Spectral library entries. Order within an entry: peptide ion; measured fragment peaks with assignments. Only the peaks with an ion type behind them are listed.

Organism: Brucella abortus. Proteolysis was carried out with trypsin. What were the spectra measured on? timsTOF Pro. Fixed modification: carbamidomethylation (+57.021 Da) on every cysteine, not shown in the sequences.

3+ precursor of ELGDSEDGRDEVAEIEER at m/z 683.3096
215.137  14 a2
243.134  13 b2
300.155  10 b3
373.691  14 y6^2+
397.173  20 b4-H2O
433.207  14 y3
484.199  10 b5-H2O
593.246  12 b11-H2O^2+
642.767  8 b12-H2O^2+
675.331  22 y5
677.637  14 precursor-NH3^3+
700.323  13 y12-H2O^2+
709.330  24 y12^2+
773.865  9 y13^2+
817.370  19 y14^2+
845.427  7 y7
894.402  12 y16-H2O^2+
1185.465  5 b11-H2O
1805.783  100 y16
Confidence: very strong

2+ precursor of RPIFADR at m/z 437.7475
273.123  4 y2-NH3
290.144  4 y2
344.159  7 y3-NH3
367.242  10 b3
428.749  4 precursor-H2O^2+
486.320  12 a4
491.228  16 y4-NH3
497.296  4 b4-NH3
508.255  20 y4
514.313  5 b4
557.351  12 a5
568.331  6 b5-NH3
585.349  32 b5
621.325  19 y5
683.351  7 b6-NH3
700.376  70 b6
718.389  100 y6
Confidence: very strong